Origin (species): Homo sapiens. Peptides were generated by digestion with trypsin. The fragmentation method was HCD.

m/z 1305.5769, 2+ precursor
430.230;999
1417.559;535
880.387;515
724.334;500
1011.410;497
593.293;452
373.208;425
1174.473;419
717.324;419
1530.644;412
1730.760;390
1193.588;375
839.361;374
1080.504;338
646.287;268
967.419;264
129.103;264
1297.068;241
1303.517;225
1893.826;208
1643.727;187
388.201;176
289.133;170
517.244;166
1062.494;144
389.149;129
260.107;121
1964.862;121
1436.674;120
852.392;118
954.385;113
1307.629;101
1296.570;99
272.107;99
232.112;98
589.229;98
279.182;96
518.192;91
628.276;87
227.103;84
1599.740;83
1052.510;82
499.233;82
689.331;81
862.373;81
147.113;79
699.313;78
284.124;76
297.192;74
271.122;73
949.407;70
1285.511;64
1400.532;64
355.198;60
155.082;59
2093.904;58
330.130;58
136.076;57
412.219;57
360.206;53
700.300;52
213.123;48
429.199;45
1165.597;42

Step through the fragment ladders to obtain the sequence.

The precursor is at m/z 1305.5769, its charge is 2+, and its neutral mass is 2609.139 Da.

From the C-terminus, the y series, with water plus one proton (19.018) as its origin:
y1 147.113: +128.095 = K
y3 373.208: +226.095 = a gap that could be E + P
y4 430.230: +57.022 = G
y5 593.293: +163.063 = Y
y6 724.334: +131.041 = M
y7 839.361: +115.027 = D
y8 954.385: +115.024 = D
y9 1011.410: +57.025 = G
y10 1174.473: +163.063 = Y
y11 1303.517: +129.044 = E
y12 1417.559: +114.042 = N
y13 1530.644: +113.085 = L/I
y14 1643.727: +113.083 = L/I
y15 1730.760: +87.033 = S
y16 1893.826: +163.066 = Y
y17 1964.862: +71.036 = A
y18 2093.904: +129.042 = E
End of the y ladder to MH+: 516.24 = an open gap

Reading the b ions from the N-terminus, with a proton (1.007) as the start:
b2 289.133: +288.126 = a gap that could be C(+57.02) + K
b3 388.201: +99.068 = V
b4 517.244: +129.043 = E
b5 646.287: +129.043 = E
b6 717.324: +71.037 = A
b7 880.387: +163.063 = Y
b8 967.419: +87.032 = S
b9 1080.504: +113.085 = L/I
b10 1193.588: +113.084 = L/I
b11 1307.629: +114.041 = N
b12 1436.674: +129.045 = E
b13 1599.740: +163.066 = Y

That gives [288.126]VEEAYSLLNEYGDDMYG[226.095]K; these steps do not settle the rest. Mass does not tell L from I, so L stands for either.

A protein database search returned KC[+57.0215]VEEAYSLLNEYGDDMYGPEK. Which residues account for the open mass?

KC[+57.0215] accounts for the 288.126 gap (calc. 288.126).
PE accounts for the 226.095 gap (calc. 226.095).
Its calculated mass is 2609.130 Da, and the precursor gives 2609.139.

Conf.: 0.99
Peak labels:
m/z 129.103: y1-H2O+
m/z 136.076: Y immonium
m/z 147.113: y1+
m/z 155.082: internal-GP
m/z 227.103: internal-PE
m/z 232.112: internal-C[+57.0215]V-CO
m/z 260.107: internal-C[+57.0215]V
m/z 271.122: b2-H2O+
m/z 272.107: b2-NH3+
m/z 284.124: internal-GPE
m/z 289.133: b2+
m/z 330.130: internal-EEA
m/z 355.198: y3-H2O+
m/z 360.206: a3+
m/z 373.208: y3+
m/z 388.201: b3+
m/z 389.149: internal-C[+57.0215]VE
m/z 412.219: y4-H2O+
m/z 429.199: internal-VEEA
m/z 430.230: y4+
m/z 499.233: b4-H2O+
m/z 517.244: b4+
m/z 518.192: internal-C[+57.0215]VEE
m/z 593.293: y5+
m/z 628.276: b5-H2O+
m/z 646.287: b5+
m/z 689.331: a6+
m/z 699.313: b6-H2O+
m/z 700.300: b6-NH3+
m/z 717.324: b6+
m/z 724.334: y6+
m/z 839.361: y7+
m/z 852.392: a7+
m/z 862.373: b7-H2O+
m/z 880.387: b7+
m/z 949.407: b8-H2O+
m/z 954.385: y8+
m/z 967.419: b8+
m/z 1011.410: y9+
m/z 1052.510: a9+
m/z 1062.494: b9-H2O+
m/z 1080.504: b9+
m/z 1165.597: a10+
m/z 1174.473: y10+
m/z 1193.588: b10+
m/z 1285.511: y11-H2O+
m/z 1296.570: parent-H2O++
m/z 1297.068: parent-NH3++
m/z 1303.517: y11+
m/z 1307.629: b11+
m/z 1400.532: y12-NH3+
m/z 1417.559: y12+
m/z 1436.674: b12+
m/z 1530.644: y13+
m/z 1599.740: b13+
m/z 1643.727: y14+
m/z 1730.760: y15+
m/z 1893.826: y16+
m/z 1964.862: y17+
m/z 2093.904: y18+